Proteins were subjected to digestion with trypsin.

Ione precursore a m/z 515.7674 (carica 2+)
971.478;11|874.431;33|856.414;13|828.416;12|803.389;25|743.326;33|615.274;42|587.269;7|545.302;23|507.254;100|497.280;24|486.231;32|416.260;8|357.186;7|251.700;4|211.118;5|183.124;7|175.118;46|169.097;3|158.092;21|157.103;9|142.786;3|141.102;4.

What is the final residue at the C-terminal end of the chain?
Arginine [R].

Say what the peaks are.
y1-17	158.092
y1	175.118
b2-17	211.118
b3	357.186
y3	416.260
b4	486.231
precursor-17^2	507.254
y4	545.302
b5	615.274
b6	743.326
y6	803.389
a7	828.416
b7	856.414
y7	874.431

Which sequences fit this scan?
RAEEEQLR (99%)

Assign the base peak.
For m/z 507.254, the assignment is precursor-17^2: the whole peptide after loss of ammonia.